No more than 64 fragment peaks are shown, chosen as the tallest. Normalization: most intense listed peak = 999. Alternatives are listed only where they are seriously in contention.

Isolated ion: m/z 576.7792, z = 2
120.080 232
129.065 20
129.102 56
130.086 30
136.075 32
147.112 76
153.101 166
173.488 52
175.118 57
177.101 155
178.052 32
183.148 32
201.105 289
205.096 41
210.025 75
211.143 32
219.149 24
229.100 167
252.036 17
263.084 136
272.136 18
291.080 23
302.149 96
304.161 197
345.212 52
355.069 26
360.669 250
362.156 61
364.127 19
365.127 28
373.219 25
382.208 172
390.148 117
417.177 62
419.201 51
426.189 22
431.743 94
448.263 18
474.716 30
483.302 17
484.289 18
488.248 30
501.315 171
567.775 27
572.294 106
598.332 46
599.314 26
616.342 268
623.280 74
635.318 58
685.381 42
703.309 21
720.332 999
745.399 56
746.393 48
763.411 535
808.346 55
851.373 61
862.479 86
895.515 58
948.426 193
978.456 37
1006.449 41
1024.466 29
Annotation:
  120.080 immonium F
  129.102 y1-H2O+
  130.086 y1-NH3+
  147.112 y1+
  263.084 a2+
  291.080 b2+
  345.212 y3+
  362.156 a3+
  382.208 y6++
  390.148 b3+
  419.201 int(FDR)
  431.743 y7++
  483.302 y4-H2O+
  484.289 y4-NH3+
  501.315 y4+
  567.775 p-H2O++
  598.332 y5-H2O+
  599.314 y5-NH3+
  616.342 y5+
  745.399 y6-H2O+
  763.411 y6+
  808.346 b6+
  862.479 y7+
  978.456 a8+
  1006.449 b8+
Candidate: C(+39.99)FVFDRPTK
P(correct): 75%
Lower-ranked matches: none
Precursor neutral mass: 1151.544 Da

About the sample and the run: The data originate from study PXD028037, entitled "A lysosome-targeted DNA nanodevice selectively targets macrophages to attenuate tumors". The sample was sourced from Mus musculus. enzyme=trypsin. Instrument: Orbitrap Fusion Lumos; fragmentation: HCD.